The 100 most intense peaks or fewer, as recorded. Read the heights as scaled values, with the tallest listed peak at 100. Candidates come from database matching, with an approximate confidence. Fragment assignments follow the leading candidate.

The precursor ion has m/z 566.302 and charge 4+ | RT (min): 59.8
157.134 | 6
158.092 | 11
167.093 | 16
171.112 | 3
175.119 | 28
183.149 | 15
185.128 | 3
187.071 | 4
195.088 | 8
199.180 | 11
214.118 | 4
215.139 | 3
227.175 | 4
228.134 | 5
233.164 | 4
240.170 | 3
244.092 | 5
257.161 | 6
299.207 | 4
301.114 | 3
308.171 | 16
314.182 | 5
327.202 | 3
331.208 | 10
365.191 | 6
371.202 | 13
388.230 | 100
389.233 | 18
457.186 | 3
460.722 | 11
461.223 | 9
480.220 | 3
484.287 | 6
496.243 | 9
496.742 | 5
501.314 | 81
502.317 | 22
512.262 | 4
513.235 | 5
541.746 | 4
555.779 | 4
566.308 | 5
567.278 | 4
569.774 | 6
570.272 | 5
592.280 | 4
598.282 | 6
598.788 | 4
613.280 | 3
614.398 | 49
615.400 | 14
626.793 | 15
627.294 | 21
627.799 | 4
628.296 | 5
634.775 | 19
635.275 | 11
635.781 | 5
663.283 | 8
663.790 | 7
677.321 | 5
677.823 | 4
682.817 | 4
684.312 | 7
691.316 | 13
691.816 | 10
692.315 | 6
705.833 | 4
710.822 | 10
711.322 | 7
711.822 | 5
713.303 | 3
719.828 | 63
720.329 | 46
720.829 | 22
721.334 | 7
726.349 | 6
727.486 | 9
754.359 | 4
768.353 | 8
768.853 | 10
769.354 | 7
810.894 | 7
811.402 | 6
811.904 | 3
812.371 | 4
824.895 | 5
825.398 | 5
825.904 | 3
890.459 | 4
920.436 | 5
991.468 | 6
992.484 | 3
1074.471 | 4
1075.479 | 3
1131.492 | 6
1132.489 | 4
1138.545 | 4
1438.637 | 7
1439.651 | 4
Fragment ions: 158.092 [y1-NH3+], 167.093 [internal GH-CO], 171.112 [b2+], 175.119 [y1+], 187.071 [internal GE], 195.088 [internal GH], 199.180 [internal II-CO], 214.118 [internal GGV], 227.175 [internal II], 228.134 [internal IGG], 244.092 [internal GGE], 257.161 [y2-NH3+], 301.114 [internal GGEG], 308.171 [b3+], 314.182 [y3-NH3+], 327.202 [internal IGGV], 331.208 [y3+], 365.191 [b4+], 371.202 [y4-NH3+], 388.230 [y4+], 389.233 [y4+ M+1], 457.186 [internal HGFD], 460.722 [b8++], 461.223 [b8++ M+1], 480.220 [b14+++], 484.287 [y5-NH3+], 496.243 [b9++], 496.742 [b9++ M+1], 501.314 [y5+], 502.317 [y5+ M+1], 512.262 [b5+], 569.774 [b10++], 570.272 [b10++ M+1], 598.282 [b11++], 598.788 [b11++ M+1], 614.398 [y6+], 615.400 [y6+ M+1], 626.793 [b12++], 627.294 [b6+], 628.296 [b6+ M+1], 691.316 [b13++], 691.816 [b13++ M+1], 692.315 [b13++ M+2], 710.822 [b14-H2O++], 711.322 [b14-H2O++ M+1], 711.822 [b14-H2O++ M+2], 719.828 [b14++], 720.329 [b14++ M+1], 720.829 [b14++ M+2], 721.334 [b14++ M+3], 726.349 [b7+], 727.486 [y7+], 768.353 [b15++], 768.853 [b15++ M+1], 769.354 [b15++ M+2], 824.895 [b16++], 825.398 [b16++ M+1], 825.904 [b16++ M+2], 920.436 [b8+], 991.468 [b9+], 1138.545 [b10+], 1438.637 [b14+], 1439.651 [b14+ M+1]
Possible identities:
- IGHGFDVH[Carbamidomethyl]AFGGEGPIIIGGVR - 0.85
Modified residues: carbamidomethylation on H8
Chemical formula: C103H156N30O28
Theoretical neutral mass: 2261.1705 Da
Backbone bonds with an ion: 19 of 21
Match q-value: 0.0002
Protein: 2-C-methyl-D-erythritol 2,4-cyclodiphosphate synthase (ispF, P62618)
Protein positions: 3-24
Protein's organism: Escherichia coli
Observed mass: 2261.179 Da
Stretches of unproven order: I1-G2, G20-V21

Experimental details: Species sampled: Escherichia coli. Proteins were proteolysed with trypsin. The measurements used Q Exactive as the mass spectrometer and HCD for fragmentation.